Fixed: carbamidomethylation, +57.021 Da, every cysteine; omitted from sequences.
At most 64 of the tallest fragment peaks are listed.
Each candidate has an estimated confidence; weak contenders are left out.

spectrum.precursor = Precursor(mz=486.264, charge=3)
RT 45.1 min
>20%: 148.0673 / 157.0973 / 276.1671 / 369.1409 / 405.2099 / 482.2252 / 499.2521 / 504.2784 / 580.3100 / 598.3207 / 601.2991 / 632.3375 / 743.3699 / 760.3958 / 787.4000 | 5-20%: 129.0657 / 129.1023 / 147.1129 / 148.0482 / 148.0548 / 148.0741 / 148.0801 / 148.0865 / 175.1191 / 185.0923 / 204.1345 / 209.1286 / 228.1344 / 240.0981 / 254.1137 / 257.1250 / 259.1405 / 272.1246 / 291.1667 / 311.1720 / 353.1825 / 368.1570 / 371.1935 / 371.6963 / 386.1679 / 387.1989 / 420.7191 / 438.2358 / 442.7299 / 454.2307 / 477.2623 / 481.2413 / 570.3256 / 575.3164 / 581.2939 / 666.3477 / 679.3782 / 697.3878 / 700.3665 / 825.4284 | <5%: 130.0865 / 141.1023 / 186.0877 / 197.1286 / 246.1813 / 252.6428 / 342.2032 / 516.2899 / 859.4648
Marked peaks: 175.1191 [y1 +R], 276.1671 [y2 +T], 405.2099 [y3 +E], 504.2784 [y4 +V], 252.6428 [y4++], 575.3164 [y5 +A], 632.3375 [y6 +G], 760.3958 [y7 +Q], 859.4648 [y8 +V], 257.1250 [b2 +QQ], 386.1679 [b3 +E], 499.2521 [b4 +I], 598.3207 [b5 +V], 697.3878 [b6 +V], 259.1405 [y2-NH3], 387.1989 [y3-H2O], 743.3699 [y7-NH3], 371.6963 [y7-H2O++], 240.0981 [b2-NH3], 368.1570 [b3-H2O], 369.1409 [b3-NH3], 481.2413 [b4-H2O], 482.2252 [b4-NH3], 580.3100 [b5-H2O], 581.2939 [b5-NH3], 679.3782 [b6-H2O], 570.3256 [a5], 129.0657 [int(GA)], 186.0877 [int(QG)], 228.1344 [int(VQ)], 342.2032 [int(EIV)], 353.1825 [int(QEI-H2O)], 371.1935 [int(QEI)]
Sequences that fit:
1) QQEIVVQGAVETR (prob. 0.99)
Elemental formula: C61H105N19O22
Cleavages seen: 11 of 12
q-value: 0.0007
Precursor neutral mass: 1455.770 Da

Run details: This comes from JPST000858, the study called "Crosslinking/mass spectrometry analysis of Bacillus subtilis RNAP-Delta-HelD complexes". The peptides come from proteins digested with trypsin. Which instrument? Orbitrap Fusion Lumos.